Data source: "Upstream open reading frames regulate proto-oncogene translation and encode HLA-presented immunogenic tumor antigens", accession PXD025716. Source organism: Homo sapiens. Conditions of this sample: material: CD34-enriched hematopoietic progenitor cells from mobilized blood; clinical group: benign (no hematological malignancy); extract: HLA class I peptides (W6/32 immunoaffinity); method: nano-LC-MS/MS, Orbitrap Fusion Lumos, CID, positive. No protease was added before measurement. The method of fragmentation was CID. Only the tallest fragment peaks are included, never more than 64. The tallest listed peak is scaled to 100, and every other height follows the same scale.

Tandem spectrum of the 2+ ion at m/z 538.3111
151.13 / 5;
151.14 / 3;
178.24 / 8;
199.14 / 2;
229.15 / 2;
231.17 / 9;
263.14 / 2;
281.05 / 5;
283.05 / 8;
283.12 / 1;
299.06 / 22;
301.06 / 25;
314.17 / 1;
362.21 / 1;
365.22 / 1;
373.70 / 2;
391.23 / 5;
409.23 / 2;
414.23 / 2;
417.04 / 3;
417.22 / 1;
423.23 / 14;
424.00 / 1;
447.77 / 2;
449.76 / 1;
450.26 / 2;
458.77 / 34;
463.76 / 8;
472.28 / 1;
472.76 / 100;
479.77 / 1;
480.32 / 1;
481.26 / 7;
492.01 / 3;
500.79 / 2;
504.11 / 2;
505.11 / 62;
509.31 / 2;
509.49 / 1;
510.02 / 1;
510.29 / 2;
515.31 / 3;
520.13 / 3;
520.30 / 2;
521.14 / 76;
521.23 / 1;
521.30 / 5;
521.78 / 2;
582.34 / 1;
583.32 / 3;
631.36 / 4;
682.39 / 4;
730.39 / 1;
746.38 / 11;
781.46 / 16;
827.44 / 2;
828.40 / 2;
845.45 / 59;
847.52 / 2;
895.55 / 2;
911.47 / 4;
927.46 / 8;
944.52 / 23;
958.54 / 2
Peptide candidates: {"YPRTLDVVL": "99%"}
Modified residues: none | Elemental formula: C50H82N12O14 | Precursor mass error: +0.3 ppm | Share of listed intensity explained: 41% | Bonds covered: 5 of 8 | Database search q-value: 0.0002 | Source protein: HEAT repeat-containing protein 1 (HEATR1, Q9H583) | Precursor neutral mass: 1074.608 Da | Stretches of unproven order: Y1-R3, T4-L5
Peak annotations: 231.17 y2, 314.17 DVV internal, 373.70 b6^2, 414.23 b7-H2O^2, 417.22 b3, 423.23 b7^2, 447.77 y8-H2O^2, 463.76 b8-H2O^2, 472.76 b8^2, 583.32 PRTLD internal, 631.36 b5, 682.39 PRTLDV internal, 746.38 b6, 827.44 b7-H2O, 845.45 b7, 944.52 b8